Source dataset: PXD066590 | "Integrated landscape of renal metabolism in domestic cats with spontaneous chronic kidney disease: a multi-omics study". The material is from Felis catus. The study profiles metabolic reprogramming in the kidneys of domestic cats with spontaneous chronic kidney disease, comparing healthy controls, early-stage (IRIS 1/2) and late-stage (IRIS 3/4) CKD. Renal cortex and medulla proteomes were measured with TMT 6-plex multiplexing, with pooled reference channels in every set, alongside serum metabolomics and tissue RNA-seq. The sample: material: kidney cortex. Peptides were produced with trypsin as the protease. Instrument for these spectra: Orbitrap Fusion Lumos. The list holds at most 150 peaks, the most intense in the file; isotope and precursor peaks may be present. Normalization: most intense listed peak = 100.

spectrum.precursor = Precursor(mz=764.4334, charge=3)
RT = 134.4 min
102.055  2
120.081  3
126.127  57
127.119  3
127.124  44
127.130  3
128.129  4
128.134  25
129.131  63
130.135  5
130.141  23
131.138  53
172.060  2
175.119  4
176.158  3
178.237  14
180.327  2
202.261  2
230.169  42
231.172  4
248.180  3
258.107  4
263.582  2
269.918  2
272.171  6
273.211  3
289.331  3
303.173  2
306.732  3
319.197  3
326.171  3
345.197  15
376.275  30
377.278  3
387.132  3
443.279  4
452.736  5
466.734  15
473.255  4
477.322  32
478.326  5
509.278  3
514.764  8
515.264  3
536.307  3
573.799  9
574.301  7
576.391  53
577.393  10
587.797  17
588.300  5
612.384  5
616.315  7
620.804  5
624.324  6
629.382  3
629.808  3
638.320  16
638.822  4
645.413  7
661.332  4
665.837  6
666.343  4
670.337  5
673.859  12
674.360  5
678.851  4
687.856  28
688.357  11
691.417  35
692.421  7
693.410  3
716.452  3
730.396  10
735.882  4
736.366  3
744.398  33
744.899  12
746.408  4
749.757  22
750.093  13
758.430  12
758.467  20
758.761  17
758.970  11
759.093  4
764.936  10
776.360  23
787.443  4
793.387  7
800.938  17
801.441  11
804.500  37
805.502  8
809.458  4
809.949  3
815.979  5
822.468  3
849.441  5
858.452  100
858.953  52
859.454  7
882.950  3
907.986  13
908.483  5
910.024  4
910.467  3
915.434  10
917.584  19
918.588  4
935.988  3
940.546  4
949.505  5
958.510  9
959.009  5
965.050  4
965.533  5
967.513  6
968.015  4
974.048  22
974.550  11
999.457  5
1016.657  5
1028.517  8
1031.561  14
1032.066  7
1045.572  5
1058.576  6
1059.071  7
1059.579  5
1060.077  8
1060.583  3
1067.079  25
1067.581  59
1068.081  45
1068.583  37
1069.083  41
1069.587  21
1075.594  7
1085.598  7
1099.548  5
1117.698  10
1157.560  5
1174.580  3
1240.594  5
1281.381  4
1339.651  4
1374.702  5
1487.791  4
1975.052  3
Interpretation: [TMT6plex]-DQTSDRLETVILDVTK[TMT6plex] 99%
Modifications: a TMT 6/10/11-plex tag on the N-terminus and a TMT 6/10/11-plex tag on K16
Chemical formula: C93[13C]8H173N23[15N]2O34
Monoisotopic mass: 2290.2786 Da
Precursor error: -0.1 ppm
Cleavages seen: 13 of 15
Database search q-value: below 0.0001
Measured neutral mass: 2290.278 Da
Order not shown by the fragments: T3-S4, L7-E8
Identified fragments:
- immonium E, 102.055
- reporter, 126.127
- reporter, 127.119
- reporter, 127.124
- reporter, 127.130
- reporter, 128.129
- reporter, 128.134
- reporter, 129.131
- reporter, 130.135
- reporter, 130.141
- reporter, 131.138
- tag ion, 230.169
- tag ion iso1, 231.172
- b1, 345.197
- y1, 376.275
- y1 iso1, 377.278
- b6++, 466.734
- b2, 473.255
- y2, 477.322
- y2 iso1, 478.326
- b7-NH3++, 514.764
- b7-NH3++ iso1, 515.264
- y3, 576.391
- y3 iso1, 577.393
- b8++, 587.797
- b8++ iso1, 588.300
- b9-NH3++, 629.808
- b9++, 638.320
- b9++ iso1, 638.822
- b4, 661.332
- b10-H2O++, 678.851
- b10++, 687.856
- b10++ iso1, 688.357
- y4, 691.417
- y4 iso1, 692.421
- b11-NH3++, 735.882
- b11++, 744.398
- b11++ iso1, 744.899
- precursor-H2O+++, 758.430
- y11++, 758.467
- precursor-H2O+++ iso1, 758.761
- y11++ iso1, 758.970
- precursor-H2O+++ iso2, 759.093
- b5, 776.360
- b12++, 800.938
- b12++ iso1, 801.441
- y5, 804.500
- y5 iso1, 805.502
- y12++, 815.979
- b13-H2O++, 849.441
- b13++, 858.452
- b13++ iso1, 858.953
- b13++ iso2, 859.454
- b14++, 907.986
- b14++ iso1, 908.483
- y14++, 910.024
- b6-NH3, 915.434
- y6, 917.584
- y6 iso1, 918.588
- b15-H2O++, 949.505
- b15++, 958.510
- b15++ iso1, 959.009
- y15-H2O++, 965.050
- y15-NH3++, 965.533
- y15++, 974.048
- y15++ iso1, 974.550
- y7, 1016.657
- b7-NH3, 1028.517
- y8, 1117.698
- b8-NH3, 1157.560
- b8, 1174.580
- b10, 1374.702
- b11, 1487.791